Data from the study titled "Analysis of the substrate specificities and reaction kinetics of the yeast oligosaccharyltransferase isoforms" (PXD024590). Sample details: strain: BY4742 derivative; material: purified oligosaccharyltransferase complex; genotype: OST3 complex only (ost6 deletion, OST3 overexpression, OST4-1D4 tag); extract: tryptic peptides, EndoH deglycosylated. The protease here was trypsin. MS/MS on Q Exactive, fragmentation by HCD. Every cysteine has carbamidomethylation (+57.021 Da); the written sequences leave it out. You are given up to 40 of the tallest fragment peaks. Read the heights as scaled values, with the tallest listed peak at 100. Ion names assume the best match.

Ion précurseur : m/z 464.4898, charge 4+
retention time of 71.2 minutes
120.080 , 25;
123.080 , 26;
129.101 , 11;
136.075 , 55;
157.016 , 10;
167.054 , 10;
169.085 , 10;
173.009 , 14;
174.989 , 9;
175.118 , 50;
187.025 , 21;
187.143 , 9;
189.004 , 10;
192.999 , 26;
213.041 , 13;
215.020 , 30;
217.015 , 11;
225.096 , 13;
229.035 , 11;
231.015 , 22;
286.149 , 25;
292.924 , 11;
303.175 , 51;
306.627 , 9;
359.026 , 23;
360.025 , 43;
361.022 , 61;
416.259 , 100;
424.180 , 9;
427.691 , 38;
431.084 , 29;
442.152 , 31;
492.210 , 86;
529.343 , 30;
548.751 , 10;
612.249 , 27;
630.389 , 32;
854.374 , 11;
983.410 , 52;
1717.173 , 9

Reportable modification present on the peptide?
None.

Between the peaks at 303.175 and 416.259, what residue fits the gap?
Difference 113.084, in line with leucine or isoleucine (L/I) (residue mass 113.084).

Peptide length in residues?
The peptide has 15 residues.

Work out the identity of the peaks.
imm(Y) 136.075
y1+ 175.118
b2+ 225.096
y2-NH3+ 286.149
y2+ 303.175
b5++ 306.627
y3+ 416.259
b7++ 427.691
b8++ 492.210
y4+ 529.343
b9++ 548.751
b5+ 612.249
y5+ 630.389
b7+ 854.374
b8+ 983.410

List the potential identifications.
SHSHYLEEIETLIQR, probability 99%